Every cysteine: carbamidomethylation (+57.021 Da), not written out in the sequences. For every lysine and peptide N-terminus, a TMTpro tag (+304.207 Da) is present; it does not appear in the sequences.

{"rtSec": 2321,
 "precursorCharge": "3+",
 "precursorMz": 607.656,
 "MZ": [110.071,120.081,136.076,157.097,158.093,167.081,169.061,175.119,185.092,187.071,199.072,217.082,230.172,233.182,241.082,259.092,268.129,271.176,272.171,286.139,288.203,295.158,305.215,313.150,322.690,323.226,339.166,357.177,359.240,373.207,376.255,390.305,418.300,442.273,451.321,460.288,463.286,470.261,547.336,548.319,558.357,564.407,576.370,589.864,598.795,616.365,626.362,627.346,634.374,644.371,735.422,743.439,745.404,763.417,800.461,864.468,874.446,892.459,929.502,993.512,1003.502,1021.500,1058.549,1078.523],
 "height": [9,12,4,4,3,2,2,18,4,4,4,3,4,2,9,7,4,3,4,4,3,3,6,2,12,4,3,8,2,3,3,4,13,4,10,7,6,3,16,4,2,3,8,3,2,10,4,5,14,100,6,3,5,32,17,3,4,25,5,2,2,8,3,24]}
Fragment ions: 175.12 [y1], 288.20 [y2], 359.24 [y3], 460.29 [y4], 644.37 [y6], 322.69 [y6++], 743.44 [y7], 800.46 [y8], 929.50 [y9], 1058.55 [y10], 418.30 [b1], 547.34 [b2], 634.37 [b3], 763.42 [b4], 892.46 [b5], 1021.50 [b6], 1078.52 [b7], 158.09 [y1-NH3], 271.18 [y2-NH3], 442.27 [y4-H2O], 626.36 [y6-H2O], 627.35 [y6-NH3], 616.37 [b3-H2O], 745.40 [b4-H2O], 874.45 [b5-H2O], 390.31 [a1], 735.42 [a4], 864.47 [a5], 993.51 [a6], 157.10 [int GV], 167.08 [int PS-H2O], 169.06 [int EG-H2O], 185.09 [int PS], 187.07 [int EG], 199.07 [int ES-H2O], 217.08 [int ES], 241.08 [int EE-H2O], 259.09 [int EE], 268.13 [int EGV-H2O], 286.14 [int EGV], 357.18 [int PSTA], 373.21 [int STAI], 470.26 [int PSTAI], 305.22 [cleaved tag]
Putative peptide: LESEEEGVPSTAIR
Certainty: 0.99
Close rivals: none found
Modified residues: only the fixed ones
Elemental formula: C71[13C]7H130N18[15N]2O29
Monoisotopic mass: 1819.9488 Da
Matched intensity: 82%
Backbone bonds with an ion: 12 of 13
Protein: Cyclin-dependent kinase 1 (CDK1, P06493)
Residues: 37-50
Order taken from the database: P9-S10

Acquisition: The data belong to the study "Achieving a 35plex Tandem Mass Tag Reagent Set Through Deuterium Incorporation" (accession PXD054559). The analysed material came from Homo sapiens. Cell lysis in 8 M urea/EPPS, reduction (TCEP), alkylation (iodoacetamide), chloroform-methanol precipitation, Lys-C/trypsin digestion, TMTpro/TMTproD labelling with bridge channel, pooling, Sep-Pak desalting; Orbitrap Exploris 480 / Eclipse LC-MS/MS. Sample conditions: material: cells. Proteolysis: trypsin. Fragmentation type: HCD.